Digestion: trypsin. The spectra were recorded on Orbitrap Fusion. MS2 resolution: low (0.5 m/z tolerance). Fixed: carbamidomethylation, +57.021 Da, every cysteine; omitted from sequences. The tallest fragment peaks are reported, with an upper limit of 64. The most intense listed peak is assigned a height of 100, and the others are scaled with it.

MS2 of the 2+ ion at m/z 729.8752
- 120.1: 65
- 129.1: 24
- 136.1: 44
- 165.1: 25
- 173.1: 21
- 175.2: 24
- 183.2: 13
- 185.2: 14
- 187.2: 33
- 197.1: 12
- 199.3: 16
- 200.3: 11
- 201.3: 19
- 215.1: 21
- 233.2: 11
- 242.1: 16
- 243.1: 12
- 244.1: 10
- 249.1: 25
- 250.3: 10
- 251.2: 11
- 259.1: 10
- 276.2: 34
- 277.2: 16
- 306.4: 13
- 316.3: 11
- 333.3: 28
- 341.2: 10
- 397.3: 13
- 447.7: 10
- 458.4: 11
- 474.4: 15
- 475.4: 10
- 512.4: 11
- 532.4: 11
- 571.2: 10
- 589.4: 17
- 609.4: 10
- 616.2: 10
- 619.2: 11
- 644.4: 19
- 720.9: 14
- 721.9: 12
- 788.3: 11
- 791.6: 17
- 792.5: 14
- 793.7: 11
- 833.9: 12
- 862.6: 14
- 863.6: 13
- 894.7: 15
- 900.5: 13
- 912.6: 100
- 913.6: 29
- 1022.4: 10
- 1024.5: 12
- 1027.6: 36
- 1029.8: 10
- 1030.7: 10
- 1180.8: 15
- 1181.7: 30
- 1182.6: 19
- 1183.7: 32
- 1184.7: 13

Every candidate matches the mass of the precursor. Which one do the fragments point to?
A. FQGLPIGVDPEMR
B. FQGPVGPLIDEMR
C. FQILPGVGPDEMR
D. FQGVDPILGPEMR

FQGVDPILGPEMR, labeled D. b and y ion matches: 8 for A, 7 for B, 5 for C and 11 for D.

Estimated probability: 0.99
Peaks accounted for:
* 175.2 = y1
* 259.1 = b2-NH3
* 276.2 = b2
* 316.3 = b3-NH3
* 333.3 = b3
* 532.4 = y4
* 589.4 = y5
* 644.4 = b6
* 720.9 = parent-H2O^2+
* 912.6 = y8
* 913.6 = y8 isotope
* 1027.6 = y9
* 1183.7 = y11
* 1184.7 = y11 isotope